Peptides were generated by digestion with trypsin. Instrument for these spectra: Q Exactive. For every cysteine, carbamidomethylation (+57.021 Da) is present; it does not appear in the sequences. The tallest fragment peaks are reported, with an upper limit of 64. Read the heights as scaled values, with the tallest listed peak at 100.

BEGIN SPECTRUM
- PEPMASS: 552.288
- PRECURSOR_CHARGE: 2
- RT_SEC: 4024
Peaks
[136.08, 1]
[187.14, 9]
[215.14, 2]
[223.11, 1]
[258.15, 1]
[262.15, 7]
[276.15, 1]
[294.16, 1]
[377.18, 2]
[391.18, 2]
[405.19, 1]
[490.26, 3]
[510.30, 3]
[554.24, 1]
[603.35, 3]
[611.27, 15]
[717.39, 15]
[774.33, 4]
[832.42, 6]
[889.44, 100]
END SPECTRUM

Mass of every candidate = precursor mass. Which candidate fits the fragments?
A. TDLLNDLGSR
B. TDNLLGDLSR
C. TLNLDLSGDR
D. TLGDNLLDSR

Answer: D, TLGDNLLDSR. For the b and y ions, the match counts are 1 for A, 2 for B, 2 for C and 8 for D.

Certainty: confident
Identified fragments: a2 at 187.14, b2 at 215.14, y2 at 262.15, y3 at 377.18, y4 at 490.26, y5 at 603.35, y6 at 717.39, y7 at 832.42, y8 at 889.44